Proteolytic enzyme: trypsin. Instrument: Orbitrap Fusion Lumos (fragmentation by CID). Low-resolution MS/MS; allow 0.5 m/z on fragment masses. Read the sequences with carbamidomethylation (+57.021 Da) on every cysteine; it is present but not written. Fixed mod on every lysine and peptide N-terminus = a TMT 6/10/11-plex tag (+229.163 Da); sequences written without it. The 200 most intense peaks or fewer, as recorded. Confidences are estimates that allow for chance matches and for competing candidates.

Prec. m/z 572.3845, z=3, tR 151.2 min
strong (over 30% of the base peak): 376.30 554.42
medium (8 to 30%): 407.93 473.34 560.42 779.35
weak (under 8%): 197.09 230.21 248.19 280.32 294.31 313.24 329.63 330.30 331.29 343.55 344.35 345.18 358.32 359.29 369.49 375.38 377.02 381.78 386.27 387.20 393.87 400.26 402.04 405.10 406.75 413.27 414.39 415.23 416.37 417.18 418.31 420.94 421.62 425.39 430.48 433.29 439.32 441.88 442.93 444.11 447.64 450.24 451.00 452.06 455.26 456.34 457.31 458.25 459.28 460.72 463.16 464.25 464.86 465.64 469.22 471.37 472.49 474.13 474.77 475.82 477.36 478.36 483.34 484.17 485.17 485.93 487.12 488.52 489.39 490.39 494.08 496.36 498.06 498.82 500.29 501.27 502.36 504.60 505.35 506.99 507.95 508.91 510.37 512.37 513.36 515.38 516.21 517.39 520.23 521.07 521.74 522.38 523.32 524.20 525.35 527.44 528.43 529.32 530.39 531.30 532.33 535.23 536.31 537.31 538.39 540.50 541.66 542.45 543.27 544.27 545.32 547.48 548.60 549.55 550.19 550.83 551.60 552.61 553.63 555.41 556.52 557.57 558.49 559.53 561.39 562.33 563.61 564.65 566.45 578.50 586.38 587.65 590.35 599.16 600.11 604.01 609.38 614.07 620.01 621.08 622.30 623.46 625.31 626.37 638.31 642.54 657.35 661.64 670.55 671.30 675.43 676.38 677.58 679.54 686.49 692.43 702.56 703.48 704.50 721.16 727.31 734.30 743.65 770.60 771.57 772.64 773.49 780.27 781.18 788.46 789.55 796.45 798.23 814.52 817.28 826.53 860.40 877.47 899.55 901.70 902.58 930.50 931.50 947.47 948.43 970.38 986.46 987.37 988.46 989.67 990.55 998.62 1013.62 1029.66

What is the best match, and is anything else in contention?
KVQLIDALK - 99%

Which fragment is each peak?
359.29  y1-NH3
376.30  y1
407.93  b3^2
464.25  b4^2
489.39  y2
490.39  y2+i
521.07  b5^2
560.42  y3
561.39  y3+i
578.50  b6^2
614.07  b7^2
670.55  b8^2
675.43  y4
676.38  y4+i
788.46  y5
789.55  y5+i

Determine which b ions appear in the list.
b3, b4, b5, b6, b7 and b8.

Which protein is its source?
BBSome complex member BBS7 (Bbs7, Q8K2G4), residues 622 to 630.

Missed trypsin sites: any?
The count is 1, after K1.

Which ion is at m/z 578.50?
The ion observed at m/z 578.50 is b6^2. It represents the first 6 residues (KVQLID), charge 2+.